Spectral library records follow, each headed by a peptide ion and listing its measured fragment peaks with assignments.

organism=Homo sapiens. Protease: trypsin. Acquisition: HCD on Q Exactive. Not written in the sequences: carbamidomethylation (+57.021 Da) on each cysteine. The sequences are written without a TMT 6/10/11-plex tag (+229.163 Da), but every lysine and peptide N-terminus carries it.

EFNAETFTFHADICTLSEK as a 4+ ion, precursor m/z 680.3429
120.081 (167) (immonium F)
133.043 (55) (immonium C(cam))
209.103 (52) (HA internal)
230.170 (269) (cleaved tag)
248.181 (179)
324.130 (127) (HAD internal)
359.212 (108) (b1)
376.276 (512) (y1)
471.198 (51) (FHAD internal)
487.308 (60) (y2-18)
505.318 (318) (y2)
506.282 (74) (b2)
510.332 (92)
510.833 (107)
572.247 (64)
574.340 (60) (y3-18)
592.351 (999) (y3)
620.324 (217) (b3)
654.366 (165)
691.361 (184) (b4)
705.435 (102) (y4)
710.907 (54)
727.351 (117) (b10^2)
762.869 (95) (b11^2)
767.929 (105)
806.483 (51) (y5)
811.877 (67) (b12-17^2)
820.386 (631) (b12^2)
876.923 (64) (b13^2)
877.425 (81) (b13^2 iso1)
903.439 (71) (b6-18)
911.435 (91)
921.452 (139) (b6)
1068.518 (68) (b7)
1151.557 (95) (b8-18)
1169.567 (126) (b8)
1201.672 (61)
1202.672 (66)
1298.624 (90) (b9-18)
1316.636 (99) (b9)
Posterior probability: 0.99

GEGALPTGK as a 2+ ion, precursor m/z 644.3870
120.081 (297)
133.043 (61)
175.119 (80)
230.170 (999) (cleaved tag)
257.170 (96)
287.191 (75) (b1)
315.259 (220)
343.254 (397)
365.239 (76)
376.275 (447) (y1)
386.296 (81)
388.238 (58) (a2)
414.291 (550)
416.234 (108) (b2)
433.297 (123) (y2)
436.239 (92)
473.254 (113) (b3)
485.364 (86)
513.331 (122)
513.365 (260)
514.336 (171)
516.298 (184) (a4)
544.293 (474) (b4)
624.364 (89)
627.402 (375)
629.383 (161) (a5)
631.397 (575) (y4)
657.376 (339) (b5)
673.326 (64)
744.479 (99) (y5)
866.364 (120)
872.538 (63) (y7)
936.383 (72)
1028.392 (70)
1129.638 (65)
1130.639 (180)
1133.647 (138)
1146.470 (110)
1147.469 (149)
1260.557 (65)
Posterior probability: 0.99

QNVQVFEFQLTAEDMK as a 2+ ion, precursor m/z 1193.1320
120.081 (86) (immonium F)
138.055 (95)
176.160 (127)
188.160 (112)
230.171 (917) (cleaved tag)
247.197 (62)
276.135 (55) (FQ internal)
277.119 (68) (FE internal)
330.234 (230) (a1)
358.229 (482) (b1)
376.276 (371) (y1)
444.278 (173) (a2)
472.273 (800) (b2)
507.317 (999) (y2)
543.346 (417) (a3)
571.341 (548) (b3)
588.369 (70)
622.344 (232) (y3)
671.406 (149) (a4)
699.400 (952) (b4)
751.388 (181) (y4)
770.474 (127) (a5)
798.469 (478) (b5)
822.424 (185) (y5)
923.471 (263) (y6)
945.539 (203) (b6)
1036.558 (203) (y7)
1046.590 (55) (a7)
1074.579 (284) (b7)
1147.599 (59) (y8-17)
1164.615 (96) (y8)
1184.617 (84) (prec-17^2)
1221.647 (120) (b8)
1311.684 (109) (y9)
1349.710 (96) (b9)
1440.738 (62) (y10)
1587.787 (130) (y11)
1686.863 (63) (y12)
1878.951 (73) (b14)
2228.127 (81)
Posterior probability: 0.99

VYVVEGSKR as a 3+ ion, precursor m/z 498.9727
136.076 (171) (immonium Y)
158.092 (68) (y1-17)
175.119 (232) (y1)
186.153 (67)
188.160 (60)
230.170 (999) (cleaved tag)
235.144 (117) (YV-28 internal)
248.181 (238)
263.139 (83) (YV internal)
301.244 (164) (a1)
329.239 (306) (b1)
338.719 (395) (y4^2)
376.276 (208)
447.314 (72)
460.310 (64)
473.329 (160)
492.302 (402) (b2)
492.970 (74) (prec-18^3)
502.315 (70) (GSK internal)
521.315 (63)
563.374 (61) (a3)
574.303 (65)
583.840 (269) (y8^2)
591.371 (530) (b3)
633.374 (67)
659.404 (91) (y4-17)
661.884 (125)
668.895 (136)
669.394 (180)
669.894 (223)
670.399 (706)
676.429 (64) (y4)
690.441 (179) (b4)
788.449 (96) (y5-17)
805.472 (88) (y5)
887.517 (70) (y6-17)
904.544 (139) (y6)
1011.559 (71)
1166.672 (77) (y8)
1184.673 (252)
Posterior probability: 0.99

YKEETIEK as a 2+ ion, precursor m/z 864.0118
158.136 (58)
172.021 (45)
173.150 (47)
188.159 (54)
193.514 (45)
230.170 (999) (cleaved tag)
247.792 (46)
297.997 (52)
348.105 (52)
368.710 (57)
376.275 (526) (y1)
378.166 (64)
384.997 (51)
393.232 (220) (b1)
515.207 (76)
550.338 (79)
555.315 (62) (b5^2)
605.475 (60)
621.373 (63)
692.415 (77)
695.355 (73)
719.448 (123) (y4)
750.492 (95) (b2)
785.449 (128)
841.997 (235)
848.496 (78) (y5)
879.533 (118) (b3)
977.541 (174) (y6)
1008.576 (129) (b4)
1109.625 (123) (b5)
1134.261 (80)
1222.707 (135) (b6)
1240.917 (75)
1335.788 (92)
1351.759 (277) (b7)
1497.869 (255)
1551.872 (115)
1568.884 (379)
1569.890 (965)
1572.898 (928)
Posterior probability: 0.99